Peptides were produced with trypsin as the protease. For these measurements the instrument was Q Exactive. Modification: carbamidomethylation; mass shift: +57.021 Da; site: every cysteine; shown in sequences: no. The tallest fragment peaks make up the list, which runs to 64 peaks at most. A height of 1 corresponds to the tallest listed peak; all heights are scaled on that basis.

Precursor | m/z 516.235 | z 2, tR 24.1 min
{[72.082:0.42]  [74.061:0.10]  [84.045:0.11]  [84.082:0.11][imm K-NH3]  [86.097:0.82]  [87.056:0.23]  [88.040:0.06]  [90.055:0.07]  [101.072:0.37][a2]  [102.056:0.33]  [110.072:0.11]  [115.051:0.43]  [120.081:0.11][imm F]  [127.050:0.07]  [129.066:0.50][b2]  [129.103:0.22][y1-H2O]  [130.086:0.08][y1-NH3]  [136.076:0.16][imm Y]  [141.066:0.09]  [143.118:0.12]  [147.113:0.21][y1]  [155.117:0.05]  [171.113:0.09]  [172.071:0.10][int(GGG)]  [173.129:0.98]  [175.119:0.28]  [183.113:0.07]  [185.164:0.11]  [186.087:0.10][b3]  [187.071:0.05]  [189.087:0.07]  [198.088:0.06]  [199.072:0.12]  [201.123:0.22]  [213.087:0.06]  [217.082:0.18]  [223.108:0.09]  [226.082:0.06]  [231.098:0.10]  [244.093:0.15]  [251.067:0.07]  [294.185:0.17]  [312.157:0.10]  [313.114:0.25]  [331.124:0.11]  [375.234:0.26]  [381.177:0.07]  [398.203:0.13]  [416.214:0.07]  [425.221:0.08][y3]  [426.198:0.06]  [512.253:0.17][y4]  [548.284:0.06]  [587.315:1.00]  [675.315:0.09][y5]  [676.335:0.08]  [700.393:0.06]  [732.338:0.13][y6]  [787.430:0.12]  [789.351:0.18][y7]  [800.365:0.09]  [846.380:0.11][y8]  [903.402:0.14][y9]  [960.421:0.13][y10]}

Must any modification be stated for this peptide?
None.

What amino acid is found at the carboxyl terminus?
Lysine, written K.

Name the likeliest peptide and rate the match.
AGGGGGYSMFK (confidence 99%)

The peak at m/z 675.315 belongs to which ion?
It is y5 at m/z 675.315: the last 5 residues (YSMFK), charge 1+.

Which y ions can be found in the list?
y1, y3, y4, y5, y6, y7, y8, y9 and y10.